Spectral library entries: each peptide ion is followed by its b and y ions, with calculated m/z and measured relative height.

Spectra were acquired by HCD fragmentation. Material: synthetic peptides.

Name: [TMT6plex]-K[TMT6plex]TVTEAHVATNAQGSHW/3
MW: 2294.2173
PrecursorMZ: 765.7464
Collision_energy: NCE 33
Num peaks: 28
205.097 3 y1
342.156 36 y2
343.156 3 y6^2
394.276 5 b3^2
429.188 6 y3
444.800 3 b4^2
486.210 9 y4
509.321 21 b5^2
544.839 51 b6^2
604.284 5 y11^2
613.369 100 b7^2
614.268 5 y5
639.802 4 y12^2
662.903 47 b8^2
685.305 5 y6
698.422 34 b9^2
748.945 4 b10^2
805.967 12 b11^2
841.486 23 b12^2
900.396 10 y8
905.515 15 b13^2
934.026 10 b14^2
971.433 33 y9
977.542 17 b15^2
1017.634 12 b5
1070.501 17 y10
1088.672 24 b6
1207.560 4 y11

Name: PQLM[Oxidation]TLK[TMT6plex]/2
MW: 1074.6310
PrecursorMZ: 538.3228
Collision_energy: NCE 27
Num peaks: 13
226.119 100 b2
339.203 37 b3
369.225 3 y4^2
376.276 76 y1
425.767 15 y5^2
486.238 19 b4
489.360 28 y2
489.796 16 y6^2
587.286 5 b5
590.407 45 y3
700.370 5 b6
737.443 38 y4
850.527 62 y5

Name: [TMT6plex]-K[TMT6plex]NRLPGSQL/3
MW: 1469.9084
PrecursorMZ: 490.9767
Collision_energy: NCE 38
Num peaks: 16
132.102 49 y1
260.160 4 y2
294.218 11 b1^2
347.193 3 y3
351.239 11 b2^2
429.290 72 b3^2
485.832 19 b4^2
501.267 21 y5
534.358 10 b5^2
562.869 46 b6^2
587.428 3 b1
606.385 100 b7^2
670.414 44 b8^2
701.471 4 b2
770.452 3 y7
884.495 7 y8

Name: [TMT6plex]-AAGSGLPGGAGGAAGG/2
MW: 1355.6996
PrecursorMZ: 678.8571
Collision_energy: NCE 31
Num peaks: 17
133.061 2 y2
204.098 5 y3
275.135 1 y4
301.207 2 b1
372.244 2 b2
389.178 2 y6
429.266 1 b3
516.298 2 b4
573.319 15 b5
671.311 17 y10
686.403 100 b6
840.478 4 b8
897.499 6 b9
968.536 6 b10
1025.558 2 b11
1082.579 3 b12
1153.616 2 b13

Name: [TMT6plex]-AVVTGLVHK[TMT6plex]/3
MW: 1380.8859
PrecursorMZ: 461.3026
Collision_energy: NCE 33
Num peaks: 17
257.171 100 y2^2
301.207 4 b1
306.705 16 y3^2
363.247 2 y4^2
376.276 41 y1
391.758 2 y5^2
400.276 10 b2
442.282 1 y6^2
499.344 8 b3
503.816 1 b8^2
513.335 43 y2
600.392 3 b4
612.403 7 y3
657.413 28 b5
770.497 19 b6
782.509 1 y5
869.566 6 b7

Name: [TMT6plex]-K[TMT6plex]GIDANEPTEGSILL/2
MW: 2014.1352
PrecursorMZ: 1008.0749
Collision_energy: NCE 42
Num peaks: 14
132.102 2 y1
245.186 14 y2
587.428 35 b1
593.845 100 b7^2
642.372 31 b8^2
644.450 20 b2
692.895 16 b9^2
757.417 6 b10^2
757.534 10 b3
785.927 8 b11^2
872.561 55 b4
943.598 12 b5
1057.641 35 b6
1186.683 27 b7

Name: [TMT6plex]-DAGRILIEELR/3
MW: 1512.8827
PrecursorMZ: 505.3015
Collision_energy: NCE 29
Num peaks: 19
175.119 17 y1
288.203 58 y2
315.182 16 b4^2
345.197 15 b1
371.724 2 b5^2
416.234 1 b2
417.246 6 y3
428.266 4 b6^2
473.256 2 b3
484.808 3 b7^2
546.288 7 y4
549.329 19 b8^2
549.835 9 y9^2
585.354 26 y10^2
613.851 100 b9^2
659.372 8 y5
670.393 11 b10^2
772.456 4 y6
885.540 4 y7

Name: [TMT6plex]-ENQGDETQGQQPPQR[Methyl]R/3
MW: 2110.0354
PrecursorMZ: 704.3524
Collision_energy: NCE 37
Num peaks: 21
173.121 13 y2^2
175.119 49 y1
334.204 66 y5^2
359.213 40 b1
398.233 11 y6^2
473.256 24 b2
490.773 10 y8^2
601.314 35 b3
605.326 35 y10^2
658.336 22 b4
667.400 33 y5
669.847 92 y11^2
773.363 100 b5
819.901 18 y14^2
876.922 13 y15^2
902.405 68 b6
968.969 18 b15^2
1003.453 38 b7
1131.512 21 b8
1188.533 13 b9
1316.592 26 b10

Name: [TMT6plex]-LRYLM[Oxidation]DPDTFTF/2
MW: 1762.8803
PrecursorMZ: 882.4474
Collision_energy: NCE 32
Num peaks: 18
166.086 7 y1
267.134 23 y2
343.254 2 b1
414.202 2 y3
499.355 3 b2
519.286 100 b6^2
567.813 2 b7^2
625.326 55 b8^2
675.850 25 b9^2
727.330 17 y6
749.384 20 b10^2
775.503 3 b4
799.908 14 b11^2
922.538 2 b5
1037.565 20 b6
1249.645 5 b8
1350.693 4 b9
1497.761 3 b10

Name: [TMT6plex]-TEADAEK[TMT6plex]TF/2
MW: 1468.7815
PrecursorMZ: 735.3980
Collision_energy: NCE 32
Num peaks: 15
166.086 20 y1
267.134 18 y2
331.218 19 b1
460.260 40 b2
531.298 12 b3
602.335 59 b7^2
624.392 33 y3
646.325 85 b4
652.859 59 b8^2
753.434 25 y4
824.472 100 y5
846.404 40 b6
939.498 29 y6
1010.536 29 y7
1139.578 36 y8

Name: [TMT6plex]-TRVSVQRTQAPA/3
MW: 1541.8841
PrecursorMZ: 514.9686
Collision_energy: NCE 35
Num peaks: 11
187.108 100 y2
244.163 11 b2^2
258.145 8 y3
331.218 4 b1
337.213 4 b4^2
450.777 4 b6^2
579.351 20 b8^2
643.381 8 b9^2
678.899 6 b10^2
771.411 5 y7
870.479 2 y8

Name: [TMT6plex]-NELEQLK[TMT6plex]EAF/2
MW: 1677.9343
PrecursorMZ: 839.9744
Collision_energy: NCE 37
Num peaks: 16
166.086 2 y1
344.213 34 b1
473.256 73 b2
586.340 42 b3
657.395 60 b7^2
715.382 66 b4
721.916 100 b8^2
723.424 51 y4
757.435 50 b9^2
836.508 32 y5
843.441 77 b5
956.525 46 b6
964.567 29 y6
1093.609 27 y7
1206.693 25 y8
1335.736 13 y9

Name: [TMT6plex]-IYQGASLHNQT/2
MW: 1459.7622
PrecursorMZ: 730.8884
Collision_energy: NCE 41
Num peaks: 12
343.254 29 b1
362.167 5 y3
499.226 5 y4
506.318 21 b2
550.309 3 b8^2
607.330 4 b9^2
634.376 27 b3
691.398 39 b4
762.435 55 b5
849.467 100 b6
962.551 30 b7
1099.610 1 b8